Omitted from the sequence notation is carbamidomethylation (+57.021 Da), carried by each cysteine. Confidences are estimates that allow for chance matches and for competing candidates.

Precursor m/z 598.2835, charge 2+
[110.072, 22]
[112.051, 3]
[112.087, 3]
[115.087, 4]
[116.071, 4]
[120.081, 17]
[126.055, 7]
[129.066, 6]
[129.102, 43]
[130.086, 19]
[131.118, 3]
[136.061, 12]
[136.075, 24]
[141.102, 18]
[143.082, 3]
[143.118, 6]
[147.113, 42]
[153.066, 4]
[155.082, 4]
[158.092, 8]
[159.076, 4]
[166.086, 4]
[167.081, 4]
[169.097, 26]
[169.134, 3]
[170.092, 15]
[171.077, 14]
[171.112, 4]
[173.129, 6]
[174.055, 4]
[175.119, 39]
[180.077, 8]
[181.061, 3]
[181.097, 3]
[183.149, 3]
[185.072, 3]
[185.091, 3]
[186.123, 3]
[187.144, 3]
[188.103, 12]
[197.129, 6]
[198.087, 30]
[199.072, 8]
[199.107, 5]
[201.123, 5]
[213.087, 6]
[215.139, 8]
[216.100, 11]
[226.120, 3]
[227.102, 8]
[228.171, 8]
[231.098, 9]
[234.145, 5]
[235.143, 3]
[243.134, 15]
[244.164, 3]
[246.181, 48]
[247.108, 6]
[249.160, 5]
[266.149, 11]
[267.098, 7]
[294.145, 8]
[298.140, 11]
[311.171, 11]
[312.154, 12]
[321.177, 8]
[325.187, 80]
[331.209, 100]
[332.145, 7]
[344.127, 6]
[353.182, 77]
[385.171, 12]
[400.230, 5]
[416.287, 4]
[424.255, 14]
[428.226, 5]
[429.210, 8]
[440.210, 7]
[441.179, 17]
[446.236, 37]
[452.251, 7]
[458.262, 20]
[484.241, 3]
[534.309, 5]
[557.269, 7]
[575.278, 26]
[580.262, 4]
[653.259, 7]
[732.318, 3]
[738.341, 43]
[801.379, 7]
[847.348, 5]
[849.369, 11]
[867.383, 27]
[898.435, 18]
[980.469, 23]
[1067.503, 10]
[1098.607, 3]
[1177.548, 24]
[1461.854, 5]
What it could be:
#1 QSLEYEN[+0.9840]GVR [99%]
PTMs: deamidation on N7
Cleavages seen: 8 of 9
Neutral mass: 1194.552 Da
Assignments:
- immonium R-17, 112.087
- immonium Y, 136.075
- y1-17, 158.092
- y1, 175.119
- a2, 188.103
- b2-18, 198.087
- b2-17, 199.072
- b2, 216.100
- b3-18, 311.171
- b3-17, 312.154
- y3, 331.209
- y4-18, 428.226
- y4-17, 429.210
- b4-18, 440.210
- y4, 446.236
- y5-18, 557.269
- y5, 575.278
- b6-18, 732.318
- y6, 738.341
- b7-18, 847.348
- y7-18, 849.369
- y7, 867.383
- y8, 980.469
- y9, 1067.503

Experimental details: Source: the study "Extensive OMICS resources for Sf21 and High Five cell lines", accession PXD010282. Species listed for the study: Spodoptera frugiperda and Trichoplusia ni. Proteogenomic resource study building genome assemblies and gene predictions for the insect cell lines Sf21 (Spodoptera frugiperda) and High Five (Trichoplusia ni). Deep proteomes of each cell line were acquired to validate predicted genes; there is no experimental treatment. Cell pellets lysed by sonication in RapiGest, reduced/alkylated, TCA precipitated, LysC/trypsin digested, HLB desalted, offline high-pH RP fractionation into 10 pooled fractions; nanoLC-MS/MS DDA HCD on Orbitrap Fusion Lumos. The peptides come from proteins digested with trypsin. Fragment peaks have been charge-reduced to 1+ wherever their charge could be determined.